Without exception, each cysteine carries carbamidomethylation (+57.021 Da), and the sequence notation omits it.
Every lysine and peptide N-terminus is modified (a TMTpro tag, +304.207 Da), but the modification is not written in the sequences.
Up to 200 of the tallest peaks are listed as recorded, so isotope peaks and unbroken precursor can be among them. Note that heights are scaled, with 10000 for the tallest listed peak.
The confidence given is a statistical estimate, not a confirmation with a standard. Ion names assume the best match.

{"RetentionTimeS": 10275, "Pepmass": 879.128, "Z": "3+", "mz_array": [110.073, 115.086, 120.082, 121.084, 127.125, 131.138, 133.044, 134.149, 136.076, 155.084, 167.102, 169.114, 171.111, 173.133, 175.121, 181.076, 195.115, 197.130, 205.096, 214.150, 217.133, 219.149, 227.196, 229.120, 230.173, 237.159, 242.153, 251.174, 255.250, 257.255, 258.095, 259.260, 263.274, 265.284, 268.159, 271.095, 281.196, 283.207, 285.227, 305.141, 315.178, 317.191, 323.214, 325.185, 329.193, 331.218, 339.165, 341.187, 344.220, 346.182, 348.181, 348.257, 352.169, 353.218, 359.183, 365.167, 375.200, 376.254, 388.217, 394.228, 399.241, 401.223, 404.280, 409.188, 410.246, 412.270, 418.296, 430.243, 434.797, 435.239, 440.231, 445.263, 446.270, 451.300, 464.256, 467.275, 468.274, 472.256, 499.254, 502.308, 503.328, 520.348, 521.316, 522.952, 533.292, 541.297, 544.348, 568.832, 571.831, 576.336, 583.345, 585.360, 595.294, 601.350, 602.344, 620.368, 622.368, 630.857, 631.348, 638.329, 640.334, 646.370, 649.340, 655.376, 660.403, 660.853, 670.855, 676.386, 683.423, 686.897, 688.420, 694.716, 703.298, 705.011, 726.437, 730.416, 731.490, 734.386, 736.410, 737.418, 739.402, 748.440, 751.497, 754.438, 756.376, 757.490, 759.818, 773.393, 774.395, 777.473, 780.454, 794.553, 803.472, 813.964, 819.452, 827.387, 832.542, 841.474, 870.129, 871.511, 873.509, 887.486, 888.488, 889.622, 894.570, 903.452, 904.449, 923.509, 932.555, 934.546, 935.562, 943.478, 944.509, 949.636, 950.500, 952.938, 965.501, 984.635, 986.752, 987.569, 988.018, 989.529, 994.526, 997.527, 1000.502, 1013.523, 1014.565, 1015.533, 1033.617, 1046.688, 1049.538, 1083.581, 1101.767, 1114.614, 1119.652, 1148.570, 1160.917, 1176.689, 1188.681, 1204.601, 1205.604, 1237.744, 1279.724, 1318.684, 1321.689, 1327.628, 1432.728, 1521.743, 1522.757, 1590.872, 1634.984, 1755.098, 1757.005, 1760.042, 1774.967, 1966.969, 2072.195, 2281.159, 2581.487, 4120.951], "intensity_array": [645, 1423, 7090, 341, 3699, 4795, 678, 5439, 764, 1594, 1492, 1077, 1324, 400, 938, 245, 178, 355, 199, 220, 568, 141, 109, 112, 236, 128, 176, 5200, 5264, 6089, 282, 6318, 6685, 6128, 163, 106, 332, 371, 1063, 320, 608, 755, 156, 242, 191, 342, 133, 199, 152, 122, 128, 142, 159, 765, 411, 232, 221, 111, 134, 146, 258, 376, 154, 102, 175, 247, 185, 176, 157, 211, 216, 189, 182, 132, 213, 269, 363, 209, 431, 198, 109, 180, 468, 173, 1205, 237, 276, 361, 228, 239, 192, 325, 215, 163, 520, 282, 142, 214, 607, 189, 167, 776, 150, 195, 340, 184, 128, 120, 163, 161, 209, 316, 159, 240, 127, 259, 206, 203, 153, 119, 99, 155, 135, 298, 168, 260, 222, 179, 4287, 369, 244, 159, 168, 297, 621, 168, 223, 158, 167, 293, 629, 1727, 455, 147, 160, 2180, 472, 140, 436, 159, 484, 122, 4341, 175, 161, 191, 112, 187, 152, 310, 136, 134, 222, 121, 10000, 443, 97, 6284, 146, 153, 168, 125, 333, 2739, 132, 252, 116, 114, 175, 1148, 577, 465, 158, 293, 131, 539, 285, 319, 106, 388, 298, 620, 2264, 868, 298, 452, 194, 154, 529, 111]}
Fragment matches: 175.12 -> y1 +R; 533.29 -> y5; 646.37 -> y6 +L; 903.45 -> y8 +PC; 1000.50 -> y9 +P; 1204.60 -> y11 +GF; 1521.74 -> y14 +FGL; 602.34 -> b3 +PAE; 774.40 -> b5 +GD; 887.49 -> b6 +I; 944.51 -> b7 +G; 1015.53 -> b8 +A; 1114.61 -> b9 +V; 1318.68 -> b11 +FG; 315.18 -> y6-NH3^2; 756.38 -> b5-H2O; 997.53 -> b8-H2O; 242.15 -> internal-IGA; 120.08 -> Imm-F; 133.04 -> Imm-C(cam); 127.13 -> tag reporter; 131.14 -> tag reporter; 134.15 -> tag reporter; 121.08 -> Imm-F iso1; 888.49 -> b6 iso1; 904.45 -> y8 iso1; 1205.60 -> y11 iso1; 1522.76 -> y14 iso1
Top candidate: PAEGDIGAVFGLGFPPCLGGPFR, probability 99%
Chemical formula: C116[13C]7H184N28[15N]2O32S | Theoretical neutral mass: 2634.3589 Da | Explained intensity: 42% | Cleavages seen: 13 of 22 | Species: Cricetulus griseus | Precursor neutral mass: 2634.362 Da | Residues whose order the peaks leave open: P1-E3, G4-D5, F10-G11, G13-F14, P16-C17, G19-F22

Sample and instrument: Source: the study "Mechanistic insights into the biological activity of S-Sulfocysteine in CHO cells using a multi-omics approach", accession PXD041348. The origin of the sample is Cricetulus griseus. Experimental condition: run type: fraction series; strain: CHO-K1 GS; material: cells; extract: tryptic peptides, high pH reversed-phase fraction; fraction: fraction 4. Proteolytic enzyme: trypsin. For these measurements the instrument was timsTOF Pro.